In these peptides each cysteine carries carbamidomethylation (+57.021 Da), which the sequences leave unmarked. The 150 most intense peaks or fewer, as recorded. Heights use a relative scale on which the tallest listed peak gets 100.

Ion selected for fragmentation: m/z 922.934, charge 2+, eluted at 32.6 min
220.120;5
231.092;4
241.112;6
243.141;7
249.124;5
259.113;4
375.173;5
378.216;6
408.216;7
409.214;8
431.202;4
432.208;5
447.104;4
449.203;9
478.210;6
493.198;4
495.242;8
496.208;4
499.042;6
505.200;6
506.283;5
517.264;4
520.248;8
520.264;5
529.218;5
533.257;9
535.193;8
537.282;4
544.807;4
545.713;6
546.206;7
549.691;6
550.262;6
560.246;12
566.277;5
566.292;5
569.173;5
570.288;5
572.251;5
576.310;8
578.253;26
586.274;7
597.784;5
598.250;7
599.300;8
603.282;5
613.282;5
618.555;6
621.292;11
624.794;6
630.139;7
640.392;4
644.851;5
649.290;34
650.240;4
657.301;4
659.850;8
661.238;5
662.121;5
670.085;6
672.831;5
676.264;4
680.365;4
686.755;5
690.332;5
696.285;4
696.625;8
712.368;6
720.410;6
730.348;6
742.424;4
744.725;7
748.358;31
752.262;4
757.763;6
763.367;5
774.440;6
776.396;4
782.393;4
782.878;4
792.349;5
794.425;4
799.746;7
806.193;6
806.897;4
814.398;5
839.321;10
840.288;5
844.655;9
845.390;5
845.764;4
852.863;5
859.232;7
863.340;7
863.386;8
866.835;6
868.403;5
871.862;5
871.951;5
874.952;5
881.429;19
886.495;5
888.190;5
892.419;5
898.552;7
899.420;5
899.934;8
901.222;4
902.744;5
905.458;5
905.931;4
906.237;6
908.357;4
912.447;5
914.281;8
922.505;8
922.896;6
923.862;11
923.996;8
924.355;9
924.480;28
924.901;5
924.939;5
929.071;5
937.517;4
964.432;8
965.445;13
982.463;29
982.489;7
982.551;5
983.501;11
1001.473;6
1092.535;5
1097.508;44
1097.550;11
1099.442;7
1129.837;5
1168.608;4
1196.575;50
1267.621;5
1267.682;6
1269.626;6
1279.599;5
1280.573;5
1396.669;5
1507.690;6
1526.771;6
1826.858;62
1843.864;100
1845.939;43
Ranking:
#1 AFTEEAVDTSDLASSSSK (confidence 90%)
Modifications: none
Elemental formula: C76H121N19O34
Calculated monoisotopic mass: 1843.8323 Da
Share of listed intensity explained: 29%
Backbone bonds with an ion: 10 of 17
Observed mass: 1843.853 Da
Peptide ends: one end was not made by the enzyme
Order not fixed by the main ion series: A1-T3, S10-L12, S15-K18
Peak labels: 1196.575 (y12) | 1097.508 (y11) | 649.290 (b6) | 748.358 (b7) | 982.463 (y10) | 578.253 (b5) | 881.429 (y9) | 965.445 (y10-NH3) | 560.246 (b5-H2O) | 621.292 (a6) | 449.203 (b4) | 495.242 (y5) | 863.386 (b8) | 964.432 (b9) | 408.216 (y4) | 730.348 (b7-H2O) | 1507.690 (y15-H2O) | 478.210 (y5-NH3) | 1396.669 (y14) | 432.208 (y9-H2O++) | 566.277 (y6) | 845.390 (b8-H2O) | 690.332 (y14-NH3++) | 763.367 (y15++) | 1267.621 (y13) | 1279.599 (b12) | 431.202 (b4-H2O) | 776.396 (y8-H2O)

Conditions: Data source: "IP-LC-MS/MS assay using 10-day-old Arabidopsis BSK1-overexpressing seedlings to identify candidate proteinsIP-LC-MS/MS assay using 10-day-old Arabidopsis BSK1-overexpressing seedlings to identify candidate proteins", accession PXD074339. Source species: Arabidopsis thaliana. The sample: material: seedlings; time: 10 days; extract: anti-GFP immunoprecipitation. Digested with trypsin. Fragmentation: CID; instrument: timsTOF Pro.